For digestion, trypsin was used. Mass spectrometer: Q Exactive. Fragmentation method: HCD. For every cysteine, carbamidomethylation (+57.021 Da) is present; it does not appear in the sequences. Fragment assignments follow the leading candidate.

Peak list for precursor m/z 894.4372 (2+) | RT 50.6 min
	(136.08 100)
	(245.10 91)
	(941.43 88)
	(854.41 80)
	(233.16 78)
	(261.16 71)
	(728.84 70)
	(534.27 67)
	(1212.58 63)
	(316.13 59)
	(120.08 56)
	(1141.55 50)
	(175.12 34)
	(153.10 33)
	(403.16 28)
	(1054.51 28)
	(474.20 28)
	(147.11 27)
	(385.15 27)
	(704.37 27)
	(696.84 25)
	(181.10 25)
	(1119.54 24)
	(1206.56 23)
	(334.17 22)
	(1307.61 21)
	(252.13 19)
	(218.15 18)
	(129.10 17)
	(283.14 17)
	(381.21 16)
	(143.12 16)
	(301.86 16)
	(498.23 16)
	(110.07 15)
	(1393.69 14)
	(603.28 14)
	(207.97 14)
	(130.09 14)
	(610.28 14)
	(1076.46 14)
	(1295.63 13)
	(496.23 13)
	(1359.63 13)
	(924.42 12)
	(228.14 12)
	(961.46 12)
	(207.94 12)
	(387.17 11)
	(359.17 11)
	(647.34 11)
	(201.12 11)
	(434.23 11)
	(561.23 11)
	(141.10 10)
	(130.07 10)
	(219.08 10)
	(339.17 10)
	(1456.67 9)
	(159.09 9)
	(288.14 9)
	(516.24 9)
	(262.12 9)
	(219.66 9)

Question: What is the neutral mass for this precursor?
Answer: 1786.860 Da; that is (m/z − 1.00728) times 2.

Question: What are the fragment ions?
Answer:
| m/z | ion |
|---|---|
| 147.11 | y1 |
| 218.15 | y2 |
| 381.21 | y3 |
| 496.23 | y4 |
| 610.28 | y5 |
| 854.41 | y7 |
| 941.43 | y8 |
| 1054.51 | y9 |
| 1141.55 | y10 |
| 1212.58 | y11 |
| 1359.63 | y12 |
| 1456.67 | y13 |
| 728.84 | y13++ |
| 261.16 | b2 |
| 129.10 | y1-H2O |
| 130.09 | y1-NH3 |
| 201.12 | y2-NH3 |
| 924.42 | y8-NH3 |
| 1295.63 | y12-CH4SO |
| 696.84 | y13-CH4SO++ |
| 233.16 | a2 |
| 219.08 | int. M(+15.99)A |
| 245.10 | int. PM(+15.99) |
| 316.13 | int. APM(+15.99) |
| 359.17 | int. PFN |
| 387.17 | int. APM(+15.99)A |
| 403.16 | int. PM(+15.99)AS |
| 474.20 | int. PFND |
| 603.28 | int. PM(+15.99)ASIS |
| 120.08 | imm(F) |
| 136.08 | imm(Y) |

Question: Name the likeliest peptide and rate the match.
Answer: FLAPM(+15.99)ASISPFNDYAK, 0.99